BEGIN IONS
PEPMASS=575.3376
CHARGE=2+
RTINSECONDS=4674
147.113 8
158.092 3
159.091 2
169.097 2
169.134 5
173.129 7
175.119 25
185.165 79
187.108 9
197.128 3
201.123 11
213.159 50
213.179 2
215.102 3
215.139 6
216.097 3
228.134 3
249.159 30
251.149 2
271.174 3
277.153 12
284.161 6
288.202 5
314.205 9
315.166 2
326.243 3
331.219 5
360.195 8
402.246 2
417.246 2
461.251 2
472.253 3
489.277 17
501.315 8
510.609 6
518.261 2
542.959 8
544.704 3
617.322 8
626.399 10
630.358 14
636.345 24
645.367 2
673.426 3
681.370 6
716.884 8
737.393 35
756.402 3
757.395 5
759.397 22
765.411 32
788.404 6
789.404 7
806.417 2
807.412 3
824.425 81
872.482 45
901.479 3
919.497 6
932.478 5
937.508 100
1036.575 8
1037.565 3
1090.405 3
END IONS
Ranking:
1) LVLSTFSNIR (prob. 99%)
Modifications: none
Precursor mass error: +4.6 ppm
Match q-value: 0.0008
Protein match: Premature ovarian failure 1B (Predicted) (Pof1b, A6IVA4)
Observed mass: 1148.661 Da
Residues the ladder does not order: none
Annotation:
- y1+, 175.119
- y2+, 288.202
- y3+, 402.246
- y4+, 489.277
- y5+, 636.345
- y6+, 737.393
- y7+, 824.425
- y8+, 937.508
- y9+, 1036.575
- b2+, 213.159
- b3+, 326.243
- y1-NH3+, 158.092
- y2-NH3+, 271.174
- y4-NH3+, 472.253
- y6-H2O++, 360.195
- y7-H2O+, 806.417
- y8-H2O+, 919.497
- a2+, 185.165
- internal LS-CO, 173.129
- internal LS, 201.123
- internal NI, 228.134
- internal SNI, 315.166
Another precursor seems to contribute: YIIEELNVR/2 at m/z 574.82, with b2+ 277.153, y4+ 501.315, y5+ 630.358, y6+ 759.397, y7+ 872.482

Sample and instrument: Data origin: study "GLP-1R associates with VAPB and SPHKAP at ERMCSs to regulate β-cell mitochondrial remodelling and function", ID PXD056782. The sample was sourced from Rattus norvegicus. Digestion was done with trypsin. Mass spectrometer: Q Exactive. Fragmentation method: HCD.